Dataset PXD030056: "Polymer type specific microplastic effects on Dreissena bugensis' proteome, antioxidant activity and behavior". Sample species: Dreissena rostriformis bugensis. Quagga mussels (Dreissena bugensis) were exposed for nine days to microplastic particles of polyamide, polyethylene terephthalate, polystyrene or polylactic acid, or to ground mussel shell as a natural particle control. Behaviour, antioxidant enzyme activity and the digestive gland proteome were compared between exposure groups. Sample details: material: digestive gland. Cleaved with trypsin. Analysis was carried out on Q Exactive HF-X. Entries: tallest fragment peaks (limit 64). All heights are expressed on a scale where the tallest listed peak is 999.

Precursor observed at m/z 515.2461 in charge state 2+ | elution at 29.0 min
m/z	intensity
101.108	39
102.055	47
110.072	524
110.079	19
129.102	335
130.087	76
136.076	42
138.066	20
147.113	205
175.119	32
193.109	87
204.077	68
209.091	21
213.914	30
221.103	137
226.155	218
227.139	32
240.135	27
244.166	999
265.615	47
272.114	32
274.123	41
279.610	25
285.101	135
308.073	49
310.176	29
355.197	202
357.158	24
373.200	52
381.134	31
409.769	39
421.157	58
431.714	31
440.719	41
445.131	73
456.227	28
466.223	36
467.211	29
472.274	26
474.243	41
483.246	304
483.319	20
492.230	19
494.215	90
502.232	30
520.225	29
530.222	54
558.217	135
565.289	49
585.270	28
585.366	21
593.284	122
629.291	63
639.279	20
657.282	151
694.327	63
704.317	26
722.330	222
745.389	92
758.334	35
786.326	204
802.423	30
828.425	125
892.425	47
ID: HM[Oxidation]C[Carbamidomethyl]LVEPK
Confidence: 99%
Mods: oxidation on M2 and carbamidomethylation on C3 | Precursor error: -0.7 ppm | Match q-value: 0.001 | From protein: Uncharacterized protein (DPMN_097920, A0A9D4LBC7) | Protein positions: 20-27 | Neutral mass: 1028.478 Da
Marked peaks: {"147.113": "y_1 +K", "244.166": "y_2 +P", "472.274": "y_4 +VE", "585.366": "y_5 +L", "745.389": "y_6 +C[Carbamidomethyl]", "373.200": "y_6(2+)", "892.425": "y_7 +M[Oxidation]", "285.101": "b_2 +HM[Oxidation]", "445.131": "b_3 +C[Carbamidomethyl]", "558.217": "b_4 +L", "279.610": "b_4(2+)", "657.282": "b_5 +V", "786.326": "b_6 +E", "129.102": "y_1-H2O", "130.087": "y_1-NH3", "226.155": "y_2-H2O", "227.139": "y_2-NH3", "355.197": "y_3-H2O", "828.425": "y_7-CH4SO", "221.103": "b_2-CH4SO", "381.134": "b_3-CH4SO", "494.215": "b_4-CH4SO", "593.284": "b_5-CH4SO", "639.279": "b_5-H2O", "722.330": "b_6-CH4SO", "530.222": "a_4", "629.291": "a_5", "758.334": "a_6", "483.246": "prec-CH4SO(2+)", "274.123": "internal-C[Carbamidomethyl]L", "308.073": "internal-M[Oxidation]C[Carbamidomethyl]", "421.157": "internal-M[Oxidation]C[Carbamidomethyl]L", "502.232": "internal-C[Carbamidomethyl]LVE", "520.225": "internal-M[Oxidation]C[Carbamidomethyl]LV", "101.108": "imm K", "102.055": "imm E", "110.072": "imm H"}